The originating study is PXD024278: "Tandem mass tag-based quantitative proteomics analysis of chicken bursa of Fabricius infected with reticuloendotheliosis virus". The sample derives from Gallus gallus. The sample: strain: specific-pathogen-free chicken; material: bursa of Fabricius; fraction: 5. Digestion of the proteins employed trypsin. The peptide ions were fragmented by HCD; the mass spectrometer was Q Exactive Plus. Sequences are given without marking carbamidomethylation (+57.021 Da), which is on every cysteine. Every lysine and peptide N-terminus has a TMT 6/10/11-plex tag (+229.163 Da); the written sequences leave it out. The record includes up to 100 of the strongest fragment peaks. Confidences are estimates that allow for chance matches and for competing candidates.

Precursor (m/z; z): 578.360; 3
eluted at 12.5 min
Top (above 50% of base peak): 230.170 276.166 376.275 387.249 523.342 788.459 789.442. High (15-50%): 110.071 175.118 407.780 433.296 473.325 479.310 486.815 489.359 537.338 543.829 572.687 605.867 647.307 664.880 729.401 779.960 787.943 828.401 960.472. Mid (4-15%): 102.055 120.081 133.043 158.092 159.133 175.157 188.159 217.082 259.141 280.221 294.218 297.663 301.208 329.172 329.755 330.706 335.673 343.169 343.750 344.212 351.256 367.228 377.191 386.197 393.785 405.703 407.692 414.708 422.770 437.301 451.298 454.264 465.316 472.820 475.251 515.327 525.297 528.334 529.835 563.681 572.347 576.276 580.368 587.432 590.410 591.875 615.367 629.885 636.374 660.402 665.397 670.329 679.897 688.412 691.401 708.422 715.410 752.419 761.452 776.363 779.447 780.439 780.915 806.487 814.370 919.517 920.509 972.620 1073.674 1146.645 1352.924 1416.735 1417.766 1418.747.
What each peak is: 376.275: y1 +K | 523.342: y2 +F | 660.402: y3 +H | 330.706: y3^2 | 761.452: y4 +T | 919.517: y6 +SA | 1146.645: y8 +VQ | 587.432: b1 +K | 294.218: b1^2 | 343.750: b2^2 +V | 407.780: b3^2 +Q | 451.298: b4^2 +S | 972.620: b5 +A | 486.815: b5^2 | 1073.674: b6 +T | 537.338: b6^2 | 605.867: b7^2 +H | 528.334: b6-H2O^2 | 572.687: prec-NH3^3 | 110.071: immonium H | 120.081: immonium F | 230.170: cleaved tag
Peptide call: KVQSATHFK, probability 99%
Modifications: only the fixed ones
Elemental formula: C71[13C]12H136N17[15N]3O19
Calculated monoisotopic mass: 1732.0604 Da
Share of listed intensity explained: 30%
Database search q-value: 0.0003
Neutral mass: 1732.058 Da
Order not fixed by the main ion series: none